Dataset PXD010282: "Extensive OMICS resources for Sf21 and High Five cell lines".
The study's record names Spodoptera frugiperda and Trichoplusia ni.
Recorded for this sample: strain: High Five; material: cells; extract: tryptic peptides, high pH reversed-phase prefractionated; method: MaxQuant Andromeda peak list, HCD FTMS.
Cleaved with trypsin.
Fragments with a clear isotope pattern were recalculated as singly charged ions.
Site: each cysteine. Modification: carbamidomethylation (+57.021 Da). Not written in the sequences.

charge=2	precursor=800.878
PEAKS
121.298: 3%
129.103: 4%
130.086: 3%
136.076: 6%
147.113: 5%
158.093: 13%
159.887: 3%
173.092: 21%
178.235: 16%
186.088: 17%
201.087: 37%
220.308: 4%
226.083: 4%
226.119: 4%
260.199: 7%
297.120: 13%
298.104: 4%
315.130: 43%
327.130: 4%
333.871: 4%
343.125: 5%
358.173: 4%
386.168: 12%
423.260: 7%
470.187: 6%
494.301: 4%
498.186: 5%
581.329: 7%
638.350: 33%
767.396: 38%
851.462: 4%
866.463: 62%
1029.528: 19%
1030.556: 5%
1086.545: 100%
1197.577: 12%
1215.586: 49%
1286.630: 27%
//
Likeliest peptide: AENAEGYVEGSAYLK, almost certain
Modified residues: none; Formula: C70H105N17O26; Share of listed intensity explained: 90%; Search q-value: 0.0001; Taxon: Trichoplusia ni; Precursor neutral mass: 1599.741 Da; Residues the ladder does not order: A1-E2
Marked peaks:
  129.103 y1-H2O
  130.086 y1-NH3
  136.076 Y immonium
  147.113 y1
  158.093 int(NA-CO)
  173.092 a2
  186.088 int(NA)
  201.087 b2
  260.199 y2
  297.120 b3-H2O
  298.104 b3-NH3
  315.130 b3
  358.173 a4
  386.168 b4
  423.260 y3
  494.301 y4
  498.186 b5-NH3
  581.329 y5
  638.350 y6
  767.396 y7
  866.463 y8
  1029.528 y9
  1086.545 y10
  1197.577 y11-H2O
  1215.586 y11
  1286.630 y12